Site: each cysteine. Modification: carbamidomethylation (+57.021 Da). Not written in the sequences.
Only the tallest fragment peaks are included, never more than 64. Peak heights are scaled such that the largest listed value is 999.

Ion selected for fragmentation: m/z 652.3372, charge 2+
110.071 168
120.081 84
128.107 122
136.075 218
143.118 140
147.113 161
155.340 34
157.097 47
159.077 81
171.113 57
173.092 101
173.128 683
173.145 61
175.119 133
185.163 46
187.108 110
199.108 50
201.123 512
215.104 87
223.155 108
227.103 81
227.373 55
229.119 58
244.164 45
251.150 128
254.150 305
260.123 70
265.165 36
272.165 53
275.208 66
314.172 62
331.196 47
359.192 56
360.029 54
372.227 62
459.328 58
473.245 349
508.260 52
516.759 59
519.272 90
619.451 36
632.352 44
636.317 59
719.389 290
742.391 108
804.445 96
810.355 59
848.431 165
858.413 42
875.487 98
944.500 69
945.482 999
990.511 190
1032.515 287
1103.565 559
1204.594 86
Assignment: VTASPQ(+0.98)SLCALR (0.99)
PTMs: deamidation on Q6; Precursor error: -0.3 ppm; Intensity explained: 65%; Bond coverage: 9 of 11; Protein: Alpha-2-macroglobulin (A2M, Q7SIH1); Measured neutral mass: 1302.660 Da; Order not fixed by the main ion series: C9-L11
Ion assignments: {"159.077": "internal AS", "173.092": "internal TA", "173.128": "a2", "175.119": "y1", "199.108": "internal PQ(+0.98)-CO", "201.123": "b2", "227.103": "internal PQ(+0.98)", "244.164": "a3", "254.150": "b3-H2O", "260.123": "internal TAS", "272.165": "b3", "331.196": "a4", "359.192": "b4", "473.245": "y8(2+)", "516.759": "y9(2+)", "519.272": "y4", "632.352": "y5", "719.389": "y6", "848.431": "y7", "945.482": "y8", "1032.515": "y9", "1103.565": "y10", "1204.594": "y11"}

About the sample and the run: The material is from Homo sapiens. Recorded for this sample: strain: ARPE-19; material: small extracellular vesicles. Peptides were produced with trypsin as the protease. What were the spectra measured on? Q Exactive HF.